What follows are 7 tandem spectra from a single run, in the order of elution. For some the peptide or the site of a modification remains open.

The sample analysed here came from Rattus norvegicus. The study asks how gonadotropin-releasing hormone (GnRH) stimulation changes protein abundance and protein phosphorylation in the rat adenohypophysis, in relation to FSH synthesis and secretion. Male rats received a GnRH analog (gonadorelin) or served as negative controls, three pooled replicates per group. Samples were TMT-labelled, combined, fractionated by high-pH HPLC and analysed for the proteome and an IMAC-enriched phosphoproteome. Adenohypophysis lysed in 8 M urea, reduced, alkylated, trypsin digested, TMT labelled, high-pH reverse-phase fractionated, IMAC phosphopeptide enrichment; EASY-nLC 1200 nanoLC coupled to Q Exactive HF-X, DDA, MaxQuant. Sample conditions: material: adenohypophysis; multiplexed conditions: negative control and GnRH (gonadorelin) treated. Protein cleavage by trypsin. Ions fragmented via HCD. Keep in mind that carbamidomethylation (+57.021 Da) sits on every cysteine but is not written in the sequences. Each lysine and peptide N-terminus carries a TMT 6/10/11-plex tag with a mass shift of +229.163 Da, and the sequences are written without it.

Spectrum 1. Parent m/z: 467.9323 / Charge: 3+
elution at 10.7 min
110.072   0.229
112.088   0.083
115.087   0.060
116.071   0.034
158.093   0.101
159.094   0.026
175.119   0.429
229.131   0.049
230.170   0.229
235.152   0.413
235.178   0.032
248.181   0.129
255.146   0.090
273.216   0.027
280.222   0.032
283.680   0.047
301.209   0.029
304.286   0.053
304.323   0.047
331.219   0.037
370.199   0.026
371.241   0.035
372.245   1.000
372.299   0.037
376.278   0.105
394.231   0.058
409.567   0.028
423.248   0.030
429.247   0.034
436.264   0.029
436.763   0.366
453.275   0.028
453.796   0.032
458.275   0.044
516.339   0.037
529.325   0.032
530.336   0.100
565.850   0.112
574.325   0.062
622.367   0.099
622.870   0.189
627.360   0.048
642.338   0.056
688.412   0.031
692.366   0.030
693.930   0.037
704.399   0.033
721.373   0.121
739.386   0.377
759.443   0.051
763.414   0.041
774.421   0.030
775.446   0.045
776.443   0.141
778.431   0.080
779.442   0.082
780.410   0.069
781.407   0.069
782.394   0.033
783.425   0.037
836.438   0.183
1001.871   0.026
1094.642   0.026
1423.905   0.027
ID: AAPPPPTQTHR
P(correct): 0.90
Modifications: only the fixed ones | Bonds covered: 6 of 10 | Neutral mass: 1400.775 Da
Fragment matches: 372.245 = b2, 175.119 = y1, 739.386 = y6, 110.072 = imm(H), 230.170 = cleaved tag, 836.438 = y7, 721.373 = y6-H2O, 158.093 = y1-NH3, 112.088 = imm(R-NH3), 642.338 = y5, 301.209 = b1, 273.216 = a1, 159.094 = y1-NH3 iso1, 370.199 = y6²⁺

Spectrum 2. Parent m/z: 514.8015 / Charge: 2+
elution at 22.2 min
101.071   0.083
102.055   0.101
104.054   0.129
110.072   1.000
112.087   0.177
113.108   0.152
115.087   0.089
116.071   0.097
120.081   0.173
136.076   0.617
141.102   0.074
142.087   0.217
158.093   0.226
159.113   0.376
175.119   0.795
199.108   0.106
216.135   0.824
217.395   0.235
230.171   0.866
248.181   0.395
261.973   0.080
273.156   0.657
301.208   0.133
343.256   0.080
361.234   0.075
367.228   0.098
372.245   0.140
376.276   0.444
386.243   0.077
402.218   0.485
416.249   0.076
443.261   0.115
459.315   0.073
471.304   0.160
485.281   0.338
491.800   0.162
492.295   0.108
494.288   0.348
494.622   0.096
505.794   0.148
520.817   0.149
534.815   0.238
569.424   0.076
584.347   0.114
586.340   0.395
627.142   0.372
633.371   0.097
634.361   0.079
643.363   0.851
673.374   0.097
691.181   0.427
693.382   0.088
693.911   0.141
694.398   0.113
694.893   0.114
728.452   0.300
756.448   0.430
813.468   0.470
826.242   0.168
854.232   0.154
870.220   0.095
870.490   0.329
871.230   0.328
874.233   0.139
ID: no reliable match
Neutral mass: 1027.588 Da

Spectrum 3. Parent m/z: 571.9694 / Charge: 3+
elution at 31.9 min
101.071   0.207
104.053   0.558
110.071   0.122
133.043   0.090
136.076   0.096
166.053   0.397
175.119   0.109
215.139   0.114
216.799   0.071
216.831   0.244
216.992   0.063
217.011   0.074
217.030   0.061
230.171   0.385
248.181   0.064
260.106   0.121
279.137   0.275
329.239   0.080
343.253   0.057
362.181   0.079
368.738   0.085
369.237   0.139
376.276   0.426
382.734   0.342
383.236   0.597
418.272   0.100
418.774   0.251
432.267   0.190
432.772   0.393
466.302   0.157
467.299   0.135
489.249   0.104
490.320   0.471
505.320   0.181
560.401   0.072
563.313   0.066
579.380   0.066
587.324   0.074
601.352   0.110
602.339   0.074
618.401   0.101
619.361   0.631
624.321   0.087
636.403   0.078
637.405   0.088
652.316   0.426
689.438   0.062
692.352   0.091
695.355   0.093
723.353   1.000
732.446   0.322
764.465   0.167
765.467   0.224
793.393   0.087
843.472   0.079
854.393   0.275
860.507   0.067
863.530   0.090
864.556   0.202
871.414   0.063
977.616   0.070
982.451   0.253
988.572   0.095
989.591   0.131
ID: no reliable match
Neutral mass: 1712.886 Da

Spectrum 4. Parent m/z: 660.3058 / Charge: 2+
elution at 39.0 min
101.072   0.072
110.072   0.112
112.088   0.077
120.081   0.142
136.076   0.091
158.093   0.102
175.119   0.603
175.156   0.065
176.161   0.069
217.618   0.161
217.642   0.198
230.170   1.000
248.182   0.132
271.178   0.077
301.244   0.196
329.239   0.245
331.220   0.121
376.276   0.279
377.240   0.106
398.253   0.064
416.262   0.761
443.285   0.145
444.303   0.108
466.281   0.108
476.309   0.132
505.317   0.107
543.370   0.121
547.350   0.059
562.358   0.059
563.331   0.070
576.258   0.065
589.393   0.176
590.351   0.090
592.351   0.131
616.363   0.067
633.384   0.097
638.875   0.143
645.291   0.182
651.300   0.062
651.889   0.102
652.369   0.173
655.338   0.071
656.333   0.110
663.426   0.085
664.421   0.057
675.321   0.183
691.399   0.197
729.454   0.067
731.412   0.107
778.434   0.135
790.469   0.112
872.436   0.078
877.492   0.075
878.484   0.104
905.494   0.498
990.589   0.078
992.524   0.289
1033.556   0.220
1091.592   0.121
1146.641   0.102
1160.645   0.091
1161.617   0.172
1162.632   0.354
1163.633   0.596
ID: unassigned
Neutral mass: 1318.597 Da
Several fragments fit a peptide of similar m/z: VNFTVDQIR, charge 2, m/z 660.88; its peaks: 175.119 = y1, 416.262 = y3, 443.285 = b2, 590.351 = b3, 691.399 = b4, 790.469 = b5, 905.494 = b6, 1033.556 = b7, 1146.641 = b8

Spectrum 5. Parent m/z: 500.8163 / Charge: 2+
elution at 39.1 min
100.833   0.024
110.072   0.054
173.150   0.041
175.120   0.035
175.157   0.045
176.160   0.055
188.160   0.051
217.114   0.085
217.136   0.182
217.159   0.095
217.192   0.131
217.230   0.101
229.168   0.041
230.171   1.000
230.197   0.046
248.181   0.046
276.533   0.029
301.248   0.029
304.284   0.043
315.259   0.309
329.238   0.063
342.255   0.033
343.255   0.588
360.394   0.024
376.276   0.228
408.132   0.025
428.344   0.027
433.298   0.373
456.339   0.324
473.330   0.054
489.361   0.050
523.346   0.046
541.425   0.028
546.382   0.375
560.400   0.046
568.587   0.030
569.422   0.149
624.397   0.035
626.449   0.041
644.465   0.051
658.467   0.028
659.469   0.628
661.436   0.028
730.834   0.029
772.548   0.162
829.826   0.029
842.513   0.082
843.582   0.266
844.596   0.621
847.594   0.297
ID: not identified
Neutral mass: 999.618 Da

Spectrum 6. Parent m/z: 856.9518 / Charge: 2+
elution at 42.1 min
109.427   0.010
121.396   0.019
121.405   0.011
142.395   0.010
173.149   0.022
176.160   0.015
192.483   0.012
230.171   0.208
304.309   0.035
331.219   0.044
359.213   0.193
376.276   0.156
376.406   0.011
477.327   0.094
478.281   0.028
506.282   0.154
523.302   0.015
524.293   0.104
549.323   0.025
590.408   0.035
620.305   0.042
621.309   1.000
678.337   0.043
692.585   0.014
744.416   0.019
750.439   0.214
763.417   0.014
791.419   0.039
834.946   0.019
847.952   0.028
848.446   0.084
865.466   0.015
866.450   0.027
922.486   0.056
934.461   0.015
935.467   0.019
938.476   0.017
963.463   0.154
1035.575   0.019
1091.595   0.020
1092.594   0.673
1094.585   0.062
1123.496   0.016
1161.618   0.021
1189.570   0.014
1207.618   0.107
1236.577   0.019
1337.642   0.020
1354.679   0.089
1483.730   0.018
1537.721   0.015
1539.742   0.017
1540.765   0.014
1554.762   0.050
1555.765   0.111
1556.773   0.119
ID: unassigned
Neutral mass: 1711.889 Da

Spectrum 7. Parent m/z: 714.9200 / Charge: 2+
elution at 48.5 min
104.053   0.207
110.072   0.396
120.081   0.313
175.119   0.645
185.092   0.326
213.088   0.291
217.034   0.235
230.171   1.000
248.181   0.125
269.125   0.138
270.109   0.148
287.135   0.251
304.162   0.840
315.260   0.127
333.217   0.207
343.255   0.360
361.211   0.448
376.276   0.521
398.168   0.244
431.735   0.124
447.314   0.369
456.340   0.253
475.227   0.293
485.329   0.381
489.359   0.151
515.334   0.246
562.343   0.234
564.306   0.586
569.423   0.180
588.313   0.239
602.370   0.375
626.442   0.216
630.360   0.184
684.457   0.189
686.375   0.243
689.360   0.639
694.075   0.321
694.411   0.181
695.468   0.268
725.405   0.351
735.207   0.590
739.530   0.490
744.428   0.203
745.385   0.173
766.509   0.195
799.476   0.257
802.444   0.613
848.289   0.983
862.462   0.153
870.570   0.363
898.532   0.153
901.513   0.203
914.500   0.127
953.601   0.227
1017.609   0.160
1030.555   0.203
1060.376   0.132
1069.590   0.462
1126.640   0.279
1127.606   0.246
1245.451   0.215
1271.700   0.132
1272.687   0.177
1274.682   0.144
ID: none found
Neutral mass: 1427.825 Da
Several fragments fit a peptide of similar m/z: LILGLMM[Oxidation]PPAHYDAK, charge 3, m/z 715.41; its peaks: 376.276 = y1, 447.314 = y2, 456.340 = b2, 562.343 = y3, 569.423 = b3, 626.442 = b4, 725.405 = y4, 739.530 = b5, 862.462 = y5, 870.570 = b6, 1017.609 = b7, 1030.555 = y7, 1127.606 = y8